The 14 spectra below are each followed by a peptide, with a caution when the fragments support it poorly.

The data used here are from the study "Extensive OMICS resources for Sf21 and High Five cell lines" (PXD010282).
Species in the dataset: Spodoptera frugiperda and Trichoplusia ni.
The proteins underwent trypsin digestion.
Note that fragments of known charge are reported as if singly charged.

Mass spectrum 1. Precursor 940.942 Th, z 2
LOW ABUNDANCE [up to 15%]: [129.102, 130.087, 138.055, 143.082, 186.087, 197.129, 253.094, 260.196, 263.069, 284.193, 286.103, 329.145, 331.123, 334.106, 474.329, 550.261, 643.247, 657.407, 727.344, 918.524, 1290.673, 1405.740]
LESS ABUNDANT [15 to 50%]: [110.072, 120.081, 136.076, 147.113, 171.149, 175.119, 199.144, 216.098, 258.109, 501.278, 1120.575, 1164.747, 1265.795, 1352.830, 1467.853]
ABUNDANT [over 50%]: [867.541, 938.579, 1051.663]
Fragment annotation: 147.113 [y1+ +K]; 260.196 [y2+ +L]; 474.329 [y4+ +TL]; 1120.575 [y10+]; 1290.673 [y12+ +GL]; 143.082 [b2+ +AA]; 258.109 [b3+ +D]; 329.145 [b4+ +A]; 129.102 [y1-H2O+]; 130.087 [y1-NH3+]
Sequences that fit:
  AADAM[Oxidation]DGLSDSDLETLLK - very high
Mods: oxidation on M5
Share of listed intensity explained: 18%

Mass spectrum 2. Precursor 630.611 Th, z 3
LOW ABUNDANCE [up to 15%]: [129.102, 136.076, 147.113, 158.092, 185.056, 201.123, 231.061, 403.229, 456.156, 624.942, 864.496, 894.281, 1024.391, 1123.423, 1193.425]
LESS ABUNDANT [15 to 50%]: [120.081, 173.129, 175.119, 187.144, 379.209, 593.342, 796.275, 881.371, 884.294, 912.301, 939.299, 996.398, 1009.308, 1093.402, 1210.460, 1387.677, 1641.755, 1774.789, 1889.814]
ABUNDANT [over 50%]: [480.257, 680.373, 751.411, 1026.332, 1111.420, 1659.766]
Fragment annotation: 175.119 [y1+ +R]; 379.209 [y3+ +GF]; 480.257 [y4+ +T]; 593.342 [y5+ +I]; 680.373 [y6+ +S]; 751.411 [y7+ +A]; 864.496 [y8+ +L]; 1659.766 [y15+]; 1774.789 [y16+ +D]; 231.061 [b2+ +DD]; 1026.332 [b9+]; 1210.460 [b11+ +LA]; 158.092 [y1-NH3+]; 1641.755 [y15-H2O+]; 894.281 [b8-H2O+]; 1009.308 [b9-NH3+]; 1193.425 [b11-NH3+]; 624.942 [precursor-NH3+++]; 1889.814 [precursor+]; 173.129 [int. SI-CO]; 201.123 [int. SI]; 120.081 [immonium F]
Sequences that fit:
  DDGSEIQENLASITGFR with a calcium ion in place of two protons (+37.947 Da); the site is not settled - high
Species: Spodoptera frugiperda

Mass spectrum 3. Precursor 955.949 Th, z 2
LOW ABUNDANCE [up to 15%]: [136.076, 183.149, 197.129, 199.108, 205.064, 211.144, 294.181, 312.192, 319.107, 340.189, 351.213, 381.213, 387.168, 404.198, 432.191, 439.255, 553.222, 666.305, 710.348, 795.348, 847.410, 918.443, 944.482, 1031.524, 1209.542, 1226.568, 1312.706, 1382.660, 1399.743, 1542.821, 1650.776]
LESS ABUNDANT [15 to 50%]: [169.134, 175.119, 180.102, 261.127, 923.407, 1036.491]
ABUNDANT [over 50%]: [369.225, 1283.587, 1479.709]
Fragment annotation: 175.119 [y1+ +R]; 553.222 [y4+ +C[Carbamidomethyl]MS]; 666.305 [y5+ +L]; 795.348 [y6+ +E]; 923.407 [y7+ +Q]; 1036.491 [y8+ +L]; 1226.568 [y9+ +W[Trp->Kynurenin]]; 1283.587 [y10+ +G]; 1382.660 [y11+ +V]; 1479.709 [y12+ +P]; 1650.776 [y14+ +GN]; 261.127 [b2+ +LM[Oxidation]]; 432.191 [b4+ +GN]; 1209.542 [y9-NH3+]; 197.129 [b2-CH4SO+]; 404.198 [a4+]; 205.064 [int. M[Oxidation]G]; 319.107 [int. M[Oxidation]GN]
Sequences that fit:
  LM[Oxidation]GNPVGW[Trp->Kynurenin]LQELC[Carbamidomethyl]MSR - high
Mods: oxidation on M2, oxidation to kynurenine on W8 and carbamidomethylation on C13
Share of listed intensity explained: 50%

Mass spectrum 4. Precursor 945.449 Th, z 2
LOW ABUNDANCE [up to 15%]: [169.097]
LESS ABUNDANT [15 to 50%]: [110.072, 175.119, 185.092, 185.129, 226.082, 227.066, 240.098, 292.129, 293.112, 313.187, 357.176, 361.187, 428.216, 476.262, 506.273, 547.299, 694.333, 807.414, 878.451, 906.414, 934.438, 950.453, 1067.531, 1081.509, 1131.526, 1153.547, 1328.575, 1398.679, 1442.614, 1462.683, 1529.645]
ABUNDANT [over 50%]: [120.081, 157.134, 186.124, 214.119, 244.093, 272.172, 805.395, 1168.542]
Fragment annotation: 906.414 [y7+]; 1131.526 [y9+ +PQ]; 1462.683 [y12+ +PSF]; 185.129 [b2+ +AL]; 313.187 [b3+ +Q]; 428.216 [b4+ +D]; 292.129 [y2-H2O+]; 293.112 [y2-NH3+]; 1067.531 [y9-CH4SO+]; 1398.679 [y12-CH4SO+]; 157.134 [a2+]; 357.176 [int. LQD]; 476.262 [int. PQHL]; 547.299 [int. PQHLA]; 694.333 [int. PSFPQH]; 110.072 [immonium H]; 120.081 [immonium F]
Sequences that fit:
  ALQDPSFPQHLAM[Oxidation]QQY - moderate

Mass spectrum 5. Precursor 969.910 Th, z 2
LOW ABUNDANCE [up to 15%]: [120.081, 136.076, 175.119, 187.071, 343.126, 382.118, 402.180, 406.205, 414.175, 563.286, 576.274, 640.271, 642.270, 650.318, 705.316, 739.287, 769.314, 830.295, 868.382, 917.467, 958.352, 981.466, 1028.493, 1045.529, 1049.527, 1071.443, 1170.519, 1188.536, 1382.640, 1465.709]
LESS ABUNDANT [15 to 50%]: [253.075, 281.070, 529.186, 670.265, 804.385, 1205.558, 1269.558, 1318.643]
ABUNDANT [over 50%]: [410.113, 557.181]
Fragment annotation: 175.119 [y1+ +R]; 406.205 [y4+ +SSG]; 640.271 [y6+ +SM[Oxidation]]; 769.314 [y7+ +E]; 868.382 [y8+ +V]; 981.466 [y9+ +L]; 1269.558 [y11+ +C[Carbamidomethyl]Q]; 1382.640 [y12+ +I]; 281.070 [b2+ +C[Pyro-carbamidomethyl]H]; 410.113 [b3+ +E]; 557.181 [b4+ +F]; 670.265 [b5+ +I]; 830.295 [b6+ +C[Carbamidomethyl]]; 958.352 [b7+ +Q]; 1071.443 [b8+ +L]; 576.274 [y6-CH4SO+]; 705.316 [y7-CH4SO+]; 804.385 [y8-CH4SO+]; 917.467 [y9-CH4SO+]; 1045.529 [y10-CH4SO+]; 1205.558 [y11-CH4SO+]; 1318.643 [y12-CH4SO+]; 1465.709 [y13-CH4SO+]; 253.075 [a2+]; 382.118 [a3+]; 529.186 [a4+]; 642.270 [a5+]; 402.180 [int. IC[Carbamidomethyl]Q]; 414.175 [int. HEF]; 120.081 [immonium F]
Sequences that fit:
  C[Pyro-carbamidomethyl]HEFIC[Carbamidomethyl]QLVESM[Oxidation]SSGR - moderate

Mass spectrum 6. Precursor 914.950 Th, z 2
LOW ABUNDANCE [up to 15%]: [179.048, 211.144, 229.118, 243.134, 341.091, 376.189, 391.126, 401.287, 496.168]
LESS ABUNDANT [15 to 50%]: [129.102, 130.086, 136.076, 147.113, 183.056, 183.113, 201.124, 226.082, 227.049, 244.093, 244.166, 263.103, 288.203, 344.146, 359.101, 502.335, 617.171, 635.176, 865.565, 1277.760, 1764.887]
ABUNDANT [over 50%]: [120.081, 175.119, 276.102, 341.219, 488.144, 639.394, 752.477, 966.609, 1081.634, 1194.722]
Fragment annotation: 175.119 [y1+ +R]; 288.203 [y2+ +I]; 401.287 [y3+ +L]; 502.335 [y4+ +T]; 639.394 [y5+ +H]; 752.477 [y6+ +L]; 865.565 [y7+ +L]; 966.609 [y8+ +T]; 1081.634 [y9+ +D]; 1194.722 [y10+ +L]; 359.101 [b3+ +C[Carbamidomethyl]TN[Ammonia-loss]]; 488.144 [b4+ +E]; 635.176 [b5+ +M[Oxidation]]; 1277.760 [y11-CH4SO+]; 341.091 [b3-H2O+]; 617.171 [b5-H2O+]; 201.124 [int. LD-CO]; 229.118 [int. LD]
Sequences that fit:
  C[Carbamidomethyl]TN[Ammonia-loss]EM[Oxidation]LDTLLHTLIR - low

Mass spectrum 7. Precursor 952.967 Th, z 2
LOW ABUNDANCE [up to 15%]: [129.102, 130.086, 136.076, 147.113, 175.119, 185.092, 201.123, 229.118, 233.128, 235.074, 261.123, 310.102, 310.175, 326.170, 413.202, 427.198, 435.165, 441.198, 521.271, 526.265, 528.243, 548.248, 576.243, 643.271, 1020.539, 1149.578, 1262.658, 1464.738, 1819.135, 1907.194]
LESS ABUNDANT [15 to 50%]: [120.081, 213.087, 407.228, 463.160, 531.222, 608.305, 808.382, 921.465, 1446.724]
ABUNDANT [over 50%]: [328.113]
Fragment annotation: 147.113 [y1+ +K]; 310.175 [y2+ +Y]; 407.228 [y3+ +P]; 521.271 [y4+ +N]; 608.305 [y5+ +S]; 808.382 [y7+ +AE]; 921.465 [y8+ +L]; 1020.539 [y9+ +V]; 1149.578 [y10+ +E]; 1262.658 [y11+ +L]; 1464.738 [y12+ +W[Oxidation]]; 213.087 [b2+ +DP]; 328.113 [b3+ +D]; 441.198 [b4+ +L]; 643.271 [b5+ +W[Oxidation]]; 129.102 [y1-H2O+]; 130.086 [y1-NH3+]; 1446.724 [y12-H2O+]; 310.102 [b3-H2O+]; 185.092 [a2+]; 413.202 [a4+]; 201.123 [int. DL-CO]; 229.118 [int. DL]; 233.128 [int. PY-CO]; 261.123 [int. PY]; 326.170 [int. PDL]; 528.243 [int. PDLW[Oxidation]]; 136.076 [immonium Y]
Sequences that fit:
  DPDLW[Oxidation]LEVLAESNPYK - high
Mods: oxidation on W5
Share of listed intensity explained: 77%

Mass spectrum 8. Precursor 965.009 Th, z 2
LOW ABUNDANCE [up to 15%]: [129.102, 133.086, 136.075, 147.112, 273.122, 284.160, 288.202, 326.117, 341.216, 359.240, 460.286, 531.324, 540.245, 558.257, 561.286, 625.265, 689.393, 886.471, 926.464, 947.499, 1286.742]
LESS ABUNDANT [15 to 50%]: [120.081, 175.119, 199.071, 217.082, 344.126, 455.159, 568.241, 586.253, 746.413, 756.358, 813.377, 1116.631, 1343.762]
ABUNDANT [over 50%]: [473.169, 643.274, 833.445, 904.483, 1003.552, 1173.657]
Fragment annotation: 175.119 [y1+ +R]; 288.202 [y2+ +I]; 359.240 [y3+ +A]; 460.286 [y4+ +T]; 531.324 [y5+ +A]; 689.393 [y7+ +GT]; 746.413 [y8+ +G]; 833.445 [y9+ +S]; 904.483 [y10+ +A]; 1003.552 [y11+ +V]; 1116.631 [y12+ +L]; 1173.657 [y13+ +G]; 1286.742 [y14+ +L]; 1343.762 [y15+ +G]; 344.126 [b3+ +C[Pyro-carbamidomethyl]LS]; 473.169 [b4+ +E]; 586.253 [b5+ +I]; 643.274 [b6+ +G]; 756.358 [b7+ +L]; 813.377 [b8+ +G]; 926.464 [b9+ +L]; 886.471 [y10-H2O+]; 326.117 [b3-H2O+]; 455.159 [b4-H2O+]; 568.241 [b5-H2O+]; 625.265 [b6-H2O+]; 558.257 [a5+]; 199.071 [int. SE-H2O]; 217.082 [int. SE]; 341.216 [int. IGLG]
Sequences that fit:
  C[Pyro-carbamidomethyl]LSEIGLGLVASGGTATAIR - moderate

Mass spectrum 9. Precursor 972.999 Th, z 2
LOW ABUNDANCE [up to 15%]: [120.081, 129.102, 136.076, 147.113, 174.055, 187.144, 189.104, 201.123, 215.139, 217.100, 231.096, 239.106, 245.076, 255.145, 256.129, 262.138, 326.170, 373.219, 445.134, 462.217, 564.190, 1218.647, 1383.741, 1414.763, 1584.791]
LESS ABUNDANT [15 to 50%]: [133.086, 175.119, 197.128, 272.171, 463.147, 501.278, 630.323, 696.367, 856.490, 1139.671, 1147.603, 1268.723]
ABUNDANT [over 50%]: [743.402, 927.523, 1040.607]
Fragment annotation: 175.119 [y1+ +R]; 272.171 [y2+ +P]; 373.219 [y3+ +T]; 501.278 [y4+ +Q]; 630.323 [y5+ +E]; 743.402 [y6+ +L]; 856.490 [y7+ +I]; 927.523 [y8+ +A]; 1040.607 [y9+ +L]; 1139.671 [y10+ +V]; 1268.723 [y11+ +E]; 1383.741 [y12+ +D]; 215.139 [b2+ +LT]; 255.145 [y2-NH3+]; 1584.791 [y13-NH3+]; 197.128 [b2-H2O+]; 326.170 [b3-H2O+]; 187.144 [a2+]; 231.096 [int. TE]; 245.076 [int. DE]; 445.134 [int. EW[Dioxidation]D-H2O]; 463.147 [int. EW[Dioxidation]D]; 564.190 [int. TEW[Dioxidation]D]
Sequences that fit:
  LTEW[Dioxidation]DEVLAILEQTPR - high
Mods: dioxidation on W4
Share of listed intensity explained: 72%
Species: Spodoptera frugiperda

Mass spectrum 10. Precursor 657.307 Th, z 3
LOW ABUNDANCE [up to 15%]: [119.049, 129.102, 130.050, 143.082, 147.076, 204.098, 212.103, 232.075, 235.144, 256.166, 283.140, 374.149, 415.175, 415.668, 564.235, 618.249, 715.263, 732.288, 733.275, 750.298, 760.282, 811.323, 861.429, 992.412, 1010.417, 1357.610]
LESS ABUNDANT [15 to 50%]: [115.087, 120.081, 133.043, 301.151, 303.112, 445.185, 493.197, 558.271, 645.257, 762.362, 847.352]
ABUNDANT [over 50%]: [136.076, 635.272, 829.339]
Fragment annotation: nothing assigned
Sequences that fit: none found

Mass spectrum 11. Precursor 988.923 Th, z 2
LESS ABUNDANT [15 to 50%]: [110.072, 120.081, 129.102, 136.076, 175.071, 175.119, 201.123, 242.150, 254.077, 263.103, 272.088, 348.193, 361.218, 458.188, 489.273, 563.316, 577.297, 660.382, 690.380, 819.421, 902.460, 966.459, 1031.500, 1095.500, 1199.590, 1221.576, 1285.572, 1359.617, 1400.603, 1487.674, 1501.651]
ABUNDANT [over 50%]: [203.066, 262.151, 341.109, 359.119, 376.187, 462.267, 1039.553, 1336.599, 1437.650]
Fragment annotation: 175.119 [y1+ +R]; 262.151 [y2+ +S]; 361.218 [y3+ +V]; 462.267 [y4+ +T]; 577.297 [y5+ +D]; 690.380 [y6+ +L]; 819.421 [y7+ +E]; 966.459 [y8+ +M[Oxidation]]; 1095.500 [y9+ +E]; 1285.572 [y10+ +W[Trp->Kynurenin]]; 1400.603 [y11+ +D]; 1501.651 [y12+ +T]; 203.066 [b2+ +DS]; 902.460 [y8-CH4SO+]; 1031.500 [y9-CH4SO+]; 1221.576 [y10-CH4SO+]; 1336.599 [y11-CH4SO+]; 1437.650 [y12-CH4SO+]; 272.088 [b3-H2O+]; 359.119 [b4-H2O+]; 458.188 [b5-H2O+]; 175.071 [a2+]; 201.123 [int. VT]
Sequences that fit:
  DSSSVTDW[Trp->Kynurenin]EM[Oxidation]ELDTVSR - high
Mods: oxidation to kynurenine on W8 and oxidation on M10
Share of listed intensity explained: 65%

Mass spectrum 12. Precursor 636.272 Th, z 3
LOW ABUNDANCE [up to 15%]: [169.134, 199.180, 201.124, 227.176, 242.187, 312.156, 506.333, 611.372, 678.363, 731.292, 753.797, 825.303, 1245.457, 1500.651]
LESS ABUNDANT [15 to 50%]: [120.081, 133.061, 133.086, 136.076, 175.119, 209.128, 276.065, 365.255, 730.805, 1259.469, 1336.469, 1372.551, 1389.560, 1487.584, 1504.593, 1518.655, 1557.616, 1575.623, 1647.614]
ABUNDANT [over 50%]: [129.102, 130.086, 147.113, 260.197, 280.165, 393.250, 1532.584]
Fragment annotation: 147.113 [y1+ +K]; 260.197 [y2+ +L]; 1518.655 [y12+]; 276.065 [b2+ +DC[Carbamidomethyl]]; 1336.469 [b10+]; 1532.584 [b12+ +PV]; 1647.614 [b13+ +D]; 129.102 [y1-H2O+]; 130.086 [y1-NH3+]; 242.187 [y2-H2O+]; 1500.651 [y12-H2O+]; 1504.593 [a12+]; 312.156 [int. PVD]; 120.081 [immonium F]
Sequences that fit:
  DC[Carbamidomethyl]LSWFESIC[Carbamidomethyl]PVDLK, carrying a calcium ion in place of two protons (+37.947 Da) at an undetermined site - low

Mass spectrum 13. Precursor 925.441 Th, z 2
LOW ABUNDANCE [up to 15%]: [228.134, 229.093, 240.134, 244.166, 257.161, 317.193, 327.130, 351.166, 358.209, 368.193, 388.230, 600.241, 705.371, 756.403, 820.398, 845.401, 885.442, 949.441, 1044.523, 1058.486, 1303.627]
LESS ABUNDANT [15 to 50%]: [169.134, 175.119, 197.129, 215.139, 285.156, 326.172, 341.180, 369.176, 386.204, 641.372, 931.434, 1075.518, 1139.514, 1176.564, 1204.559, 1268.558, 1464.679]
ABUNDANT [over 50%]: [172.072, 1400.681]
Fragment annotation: 175.119 [y1+ +R]; 317.193 [y3+ +AA]; 388.230 [y4+ +A]; 705.371 [y7+ +AM[Oxidation]V]; 820.398 [y8+ +D]; 949.441 [y9+ +E]; 1139.514 [y10+ +W[Trp->Kynurenin]]; 1268.558 [y11+ +E]; 1464.679 [y13+ +PV]; 172.072 [b2+ +GN]; 285.156 [b3+ +L]; 386.204 [b4+ +T]; 641.372 [y7-CH4SO+]; 756.403 [y8-CH4SO+]; 885.442 [y9-CH4SO+]; 931.434 [y9-H2O+]; 1075.518 [y10-CH4SO+]; 1204.559 [y11-CH4SO+]; 1303.627 [y12-CH4SO+]; 1400.681 [y13-CH4SO+]; 368.193 [b4-H2O+]; 369.176 [b4-NH3+]; 257.161 [a3+]; 358.209 [a4+]; 169.134 [int. PV-CO]; 197.129 [int. PV]; 215.139 [int. LT]; 228.134 [int. NL]; 326.172 [int. PVE]
Sequences that fit:
  GNLTPVEW[Trp->Kynurenin]EDAM[Oxidation]VAAAR - high
Mods: oxidation to kynurenine on W8 and oxidation on M12
Share of listed intensity explained: 84%

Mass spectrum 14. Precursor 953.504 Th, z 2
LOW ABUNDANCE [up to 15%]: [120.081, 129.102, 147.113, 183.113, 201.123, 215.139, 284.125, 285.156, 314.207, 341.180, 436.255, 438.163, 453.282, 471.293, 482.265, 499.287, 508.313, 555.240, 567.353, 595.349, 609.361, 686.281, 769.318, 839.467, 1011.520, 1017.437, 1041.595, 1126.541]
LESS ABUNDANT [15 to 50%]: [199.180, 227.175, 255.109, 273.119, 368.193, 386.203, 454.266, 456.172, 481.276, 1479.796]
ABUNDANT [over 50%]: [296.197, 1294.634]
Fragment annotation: 147.113 [y1+ +K]; 508.313 [y4+ +FTL]; 609.361 [y5+ +T]; 839.467 [y7+ +VM]; 1011.520 [y9+ +GD]; 1126.541 [y10+ +D]; 1294.634 [y12+ +PA]; 227.175 [b2+ +IL]; 499.287 [b5+ +GNT]; 129.102 [y1-H2O+]; 481.276 [b5-H2O+]; 482.265 [b5-NH3+]; 595.349 [b6-NH3+]; 199.180 [a2+]; 471.293 [a5+]; 215.139 [int. TI]; 255.109 [int. GNT-H2O]; 273.119 [int. GNT]; 284.125 [int. PAD]; 285.156 [int. LGN]; 386.203 [int. LGNT]; 456.172 [int. PADGD]; 555.240 [int. PADGDV]; 120.081 [immonium F]
Sequences that fit:
  ILGNTIPADGDVMTFTLK - very high
Mods: none
Share of listed intensity explained: 62%